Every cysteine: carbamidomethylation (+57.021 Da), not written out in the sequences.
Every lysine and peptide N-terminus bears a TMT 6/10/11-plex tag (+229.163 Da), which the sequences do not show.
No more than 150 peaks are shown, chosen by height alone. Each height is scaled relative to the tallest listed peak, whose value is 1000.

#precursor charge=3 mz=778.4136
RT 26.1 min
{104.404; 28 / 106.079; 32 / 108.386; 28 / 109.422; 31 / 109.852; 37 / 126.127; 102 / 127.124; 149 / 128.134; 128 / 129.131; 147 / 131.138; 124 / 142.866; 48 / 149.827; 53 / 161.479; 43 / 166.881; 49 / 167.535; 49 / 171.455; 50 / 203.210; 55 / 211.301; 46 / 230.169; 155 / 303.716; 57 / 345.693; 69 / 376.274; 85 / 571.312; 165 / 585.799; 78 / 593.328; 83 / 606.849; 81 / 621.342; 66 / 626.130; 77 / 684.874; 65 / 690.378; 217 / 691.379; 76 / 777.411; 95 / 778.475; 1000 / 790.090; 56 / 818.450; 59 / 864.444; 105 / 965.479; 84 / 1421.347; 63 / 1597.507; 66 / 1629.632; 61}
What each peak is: 376.274 (y1 +K), 593.328 (y3 +GC), 690.378 (y4 +P), 345.693 (y4 2+), 864.444 (y6 +SS), 571.312 (b9 2+), 684.874 (b11 2+ +VQ), 230.169 (tag ion), 126.127 (reporter ion), 127.124 (reporter ion), 128.134 (reporter ion), 129.131 (reporter ion), 131.138 (reporter ion), 691.379 (y4 iso1)
Likeliest peptide: RGPEVTSQGVQTSSPGCK, probability 90%
Formula: C91[13C]8H167N27[15N]2O33S
Precursor mass error: -0.9 ppm
Backbone bonds with an ion: 6 of 17
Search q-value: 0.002
Source protein: Sm domain-containing protein (ATXN2, A0ABI8ABW1)
Order taken from the database: R1-G9, V10-Q11, G16-C17

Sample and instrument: The sample was sourced from Felis catus. Sample conditions: material: kidney cortex. The peptides result from digestion with trypsin. Spectrometer: Orbitrap Fusion Lumos.